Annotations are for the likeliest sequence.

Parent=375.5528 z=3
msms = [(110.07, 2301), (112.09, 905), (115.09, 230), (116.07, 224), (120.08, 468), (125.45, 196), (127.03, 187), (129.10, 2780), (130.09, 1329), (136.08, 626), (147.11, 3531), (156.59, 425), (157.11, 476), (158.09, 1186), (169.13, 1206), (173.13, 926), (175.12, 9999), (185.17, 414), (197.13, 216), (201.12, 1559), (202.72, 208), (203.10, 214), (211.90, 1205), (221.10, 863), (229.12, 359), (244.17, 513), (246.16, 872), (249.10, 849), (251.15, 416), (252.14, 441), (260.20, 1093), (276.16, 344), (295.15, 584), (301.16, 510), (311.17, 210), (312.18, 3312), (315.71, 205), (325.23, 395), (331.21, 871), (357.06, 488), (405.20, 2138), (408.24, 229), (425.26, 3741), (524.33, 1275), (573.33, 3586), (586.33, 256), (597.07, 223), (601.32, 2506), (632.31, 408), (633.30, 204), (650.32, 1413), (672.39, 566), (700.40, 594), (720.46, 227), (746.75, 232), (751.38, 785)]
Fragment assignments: y1 +R (175.12) | y2 +H (312.18) | y2²⁺ (156.59) | y3 +I (425.26) | y4 +V (524.33) | b2 +[Gln->pyro-Glu]-QH (249.10) | b3 +R (405.20) | b3²⁺ (203.10) | b5 +PV (601.32) | b5²⁺ (301.16) | b6 +V (700.40) | y1-H2O (157.11) | y1-NH3 (158.09) | y2-NH3 (295.15) | y3-NH3 (408.24) | a2 (221.10) | a5 (573.33) | a6 (672.39) | int PV-CO (169.13) | int PV (197.13) | int IH (251.15) | imm(H) (110.07) | imm(R-NH3) (112.09)
Proposed peptides:
#1 [Gln->pyro-Glu]-QHRPVVIHR	99%
Precursor mass error: +0.2 ppm
Bonds covered: 6 of 8
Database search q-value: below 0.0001
Organism: Bacillus subtilis
Measured neutral mass: 1123.637 Da

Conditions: The sample was prepared from Bacillus subtilis subsp. subtilis str. 168. Sample details: strain: 168. Proteins were digested with trypsin. For these measurements the instrument was Q Exactive.